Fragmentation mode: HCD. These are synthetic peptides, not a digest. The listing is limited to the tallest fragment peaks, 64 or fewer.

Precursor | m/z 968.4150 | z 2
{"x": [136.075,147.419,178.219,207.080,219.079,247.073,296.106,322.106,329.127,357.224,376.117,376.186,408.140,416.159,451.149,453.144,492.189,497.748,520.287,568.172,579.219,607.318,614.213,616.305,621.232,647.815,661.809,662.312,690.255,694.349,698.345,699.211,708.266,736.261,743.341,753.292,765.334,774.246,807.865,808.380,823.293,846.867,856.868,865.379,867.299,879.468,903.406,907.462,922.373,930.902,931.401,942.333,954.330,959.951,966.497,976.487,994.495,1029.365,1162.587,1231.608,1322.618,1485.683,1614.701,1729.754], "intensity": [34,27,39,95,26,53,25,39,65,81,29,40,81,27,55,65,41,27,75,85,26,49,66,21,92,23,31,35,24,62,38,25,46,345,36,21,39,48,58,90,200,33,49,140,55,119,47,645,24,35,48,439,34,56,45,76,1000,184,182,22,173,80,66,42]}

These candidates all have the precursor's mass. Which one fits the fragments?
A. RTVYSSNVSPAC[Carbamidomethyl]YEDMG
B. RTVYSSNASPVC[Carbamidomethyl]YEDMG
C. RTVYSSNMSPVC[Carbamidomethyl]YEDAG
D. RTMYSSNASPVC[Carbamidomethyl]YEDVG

The answer is A, RTVYSSNVSPAC[Carbamidomethyl]YEDMG. b and y ions with a match: 24 for A, 20 for B, 6 for C and 1 for D.

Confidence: very high
Peak labels:
ion	m/z
imm Y	136.075
y2	207.080
internal-DM-28	219.079
internal-DM	247.073
y3	322.106
internal-PAC[Carbamidomethyl]	329.127
b3	357.224
internal-EDM	376.117
internal-YED	408.140
internal-SPAC[Carbamidomethyl]	416.159
y4	451.149
internal-C[Carbamidomethyl]YE	453.144
internal-PAC[Carbamidomethyl]Y	492.189
b9^2+	497.748
b4	520.287
internal-C[Carbamidomethyl]YED	568.172
b5	607.318
y5	614.213
internal-PAC[Carbamidomethyl]YE	621.232
b12^2+	661.809
b12^2+ iso1	662.312
b6	694.349
internal-PAC[Carbamidomethyl]YED	736.261
b13^2+	743.341
y6	774.246
b14^2+	807.865
b15-17^2+	856.868
b15^2+	865.379
a8	879.468
b8	907.462
b16-17^2+	922.373
b16^2+	930.902
b16^2+ iso1	931.401
y8	942.333
a9	966.497
b9-18	976.487
b9	994.495
y9	1029.365
b11	1162.587
b12	1322.618
b13	1485.683
b14	1614.701
b15	1729.754